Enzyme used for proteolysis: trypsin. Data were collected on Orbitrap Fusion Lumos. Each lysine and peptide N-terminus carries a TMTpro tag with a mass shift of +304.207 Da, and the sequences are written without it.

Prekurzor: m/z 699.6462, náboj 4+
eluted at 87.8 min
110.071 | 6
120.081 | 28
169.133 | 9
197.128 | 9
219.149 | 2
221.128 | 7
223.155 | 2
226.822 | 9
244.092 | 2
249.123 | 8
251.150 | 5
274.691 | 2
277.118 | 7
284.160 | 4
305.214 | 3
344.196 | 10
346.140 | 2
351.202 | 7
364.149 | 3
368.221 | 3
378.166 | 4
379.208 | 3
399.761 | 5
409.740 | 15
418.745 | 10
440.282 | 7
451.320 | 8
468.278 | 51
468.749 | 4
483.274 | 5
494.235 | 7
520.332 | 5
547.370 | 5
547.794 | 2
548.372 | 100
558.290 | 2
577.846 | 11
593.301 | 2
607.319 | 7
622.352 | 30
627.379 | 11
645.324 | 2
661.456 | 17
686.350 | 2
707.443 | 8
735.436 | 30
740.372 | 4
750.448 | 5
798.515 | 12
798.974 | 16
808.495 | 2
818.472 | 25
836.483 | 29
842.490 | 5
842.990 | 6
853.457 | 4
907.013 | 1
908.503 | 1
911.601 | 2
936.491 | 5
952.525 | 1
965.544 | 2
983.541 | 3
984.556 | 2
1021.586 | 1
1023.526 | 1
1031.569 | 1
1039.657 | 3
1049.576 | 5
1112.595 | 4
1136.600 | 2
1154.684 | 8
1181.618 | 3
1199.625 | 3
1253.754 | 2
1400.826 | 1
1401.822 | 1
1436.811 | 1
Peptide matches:
1. YPGLTFESPVFVN[Deamidated]GAIHLPK: almost certain
Modified residues: deamidation on N13
Mass error: +0.1 ppm
Share of listed intensity explained: 82%
Protein match: Uncharacterized protein (Bd2726, Q6MJP4)
Observed mass: 2794.556 Da
Peak labels:
110.071,immonium H
120.081,immonium F
169.133,internal PV-CO
197.128,internal PV
221.128,internal TF-CO
223.155,internal IH-CO
244.092,internal N[Deamidated]GA
249.123,internal TF
251.150,internal IH
274.691,y2^2
277.118,internal FE
284.160,internal SPV
305.214,cleaved tag
344.196,internal PVF
346.140,internal FES-H2O
364.149,internal FES
378.166,internal TFE
379.208,internal GAIH
399.761,y4^2
440.282,a1
451.320,y1
468.278,b1
520.332,y7^2
548.372,y2
558.290,internal PVFVN[Deamidated]
577.846,y8^2
622.352,b3
627.379,y9^2
645.324,internal PGLTFE
661.456,y3
707.443,a4
735.436,b4
750.448,y11^2
798.515,y4
798.974,y12^2
818.472,b5-H2O
836.483,b5
842.490,y13^2
842.990,y13^2 13C
907.013,y14^2
911.601,y5
965.544,b6-H2O
1039.657,y7
1112.595,b7
1154.684,y8
1181.618,b8-H2O
1199.625,b8
1253.754,y9
1400.826,y10
1401.822,y10 13C